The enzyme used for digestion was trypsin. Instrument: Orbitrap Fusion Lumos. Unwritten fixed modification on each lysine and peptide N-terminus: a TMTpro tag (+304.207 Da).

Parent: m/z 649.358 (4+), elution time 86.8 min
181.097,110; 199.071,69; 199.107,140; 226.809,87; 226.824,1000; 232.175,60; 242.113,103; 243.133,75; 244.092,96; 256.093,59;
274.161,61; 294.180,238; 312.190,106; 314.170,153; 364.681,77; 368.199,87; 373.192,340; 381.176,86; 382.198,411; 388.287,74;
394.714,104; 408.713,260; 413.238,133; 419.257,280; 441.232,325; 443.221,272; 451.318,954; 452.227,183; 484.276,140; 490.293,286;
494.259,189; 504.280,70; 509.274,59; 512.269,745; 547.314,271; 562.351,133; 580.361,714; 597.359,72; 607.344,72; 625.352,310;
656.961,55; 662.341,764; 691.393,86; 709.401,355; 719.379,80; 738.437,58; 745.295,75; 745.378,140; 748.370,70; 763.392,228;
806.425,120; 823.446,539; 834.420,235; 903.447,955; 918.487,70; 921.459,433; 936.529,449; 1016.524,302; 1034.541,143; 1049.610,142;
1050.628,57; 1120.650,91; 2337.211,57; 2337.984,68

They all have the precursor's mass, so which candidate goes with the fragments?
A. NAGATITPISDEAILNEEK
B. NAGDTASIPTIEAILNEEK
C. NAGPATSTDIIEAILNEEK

The answer is B, NAGDTASIPTIEAILNEEK.

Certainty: 99%
Marked peaks: 451.32 = y1 | 580.36 = y2 | 709.40 = y3 | 823.45 = y4 | 936.53 = y5 | 1049.61 = y6 | 1120.65 = y7 | 625.35 = y8^2+ | 419.26 = b1 | 490.29 = b2 | 547.31 = b3 | 662.34 = b4 | 763.39 = b5 | 834.42 = b6 | 921.46 = b7 | 1034.54 = b8 | 562.35 = y2-18 | 691.39 = y3-18 | 806.43 = y4-17 | 745.38 = b5-18 | 903.45 = b7-18 | 1016.52 = b8-18 | 181.10 = PT-18 internal | 199.11 = PT internal | 243.13 = IE internal | 244.09 = NE internal | 294.18 = IPT-18 internal | 312.19 = IPT internal | 314.17 = IEA internal | 441.23 = PTIE internal | 512.27 = PTIEA internal